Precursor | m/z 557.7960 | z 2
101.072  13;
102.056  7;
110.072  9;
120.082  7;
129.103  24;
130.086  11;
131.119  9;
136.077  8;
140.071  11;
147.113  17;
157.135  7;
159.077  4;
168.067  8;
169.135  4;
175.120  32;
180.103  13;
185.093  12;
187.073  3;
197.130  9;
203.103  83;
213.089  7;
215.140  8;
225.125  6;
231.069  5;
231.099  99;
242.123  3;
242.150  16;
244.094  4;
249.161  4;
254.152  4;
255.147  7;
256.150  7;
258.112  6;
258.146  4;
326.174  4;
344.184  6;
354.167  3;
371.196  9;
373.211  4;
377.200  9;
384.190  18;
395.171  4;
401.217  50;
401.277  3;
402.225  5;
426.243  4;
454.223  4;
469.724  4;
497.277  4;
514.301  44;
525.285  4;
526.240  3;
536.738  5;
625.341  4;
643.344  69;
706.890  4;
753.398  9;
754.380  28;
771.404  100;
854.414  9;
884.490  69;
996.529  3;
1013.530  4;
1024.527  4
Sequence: TEIQELPER
Certainty: 0.99
Lower-ranked matches: none found
Modifications: none
Calculated monoisotopic mass: 1113.5666 Da
Matched intensity: 71%
Bond coverage: 7 of 8
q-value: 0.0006
Protein match: tRNA N6-adenosine threonylcarbamoyltransferase, mitochondrial (QRI7, P43122)
Organism: Saccharomyces cerevisiae
Measured neutral mass: 1113.577 Da
Residues whose order the peaks leave open: P7-E8
Peak identities: 101.072 (Q immonium) | 102.056 (E immonium) | 175.120 (y1) | 203.103 (a2) | 213.089 (b2-H2O) | 231.099 (b2) | 242.150 (internal IQ) | 258.112 (internal QE) | 326.174 (b3-H2O) | 344.184 (b3) | 371.196 (internal EIQ) | 377.200 (y6-H2O²⁺) | 384.190 (y3-NH3) | 401.217 (y3) | 497.277 (y4-NH3) | 514.301 (y4) | 643.344 (y5) | 753.398 (y6-H2O) | 754.380 (y6-NH3) | 771.404 (y6) | 884.490 (y7) | 1013.530 (y8)

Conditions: Source species: Saccharomyces cerevisiae. Conditions of this sample: material: mitochondria; genotype: fmp40 deletion; method: Orbitrap Exploris 480, DDA positive mode. Peptides were produced with trypsin as the protease. Which fragmentation method? HCD.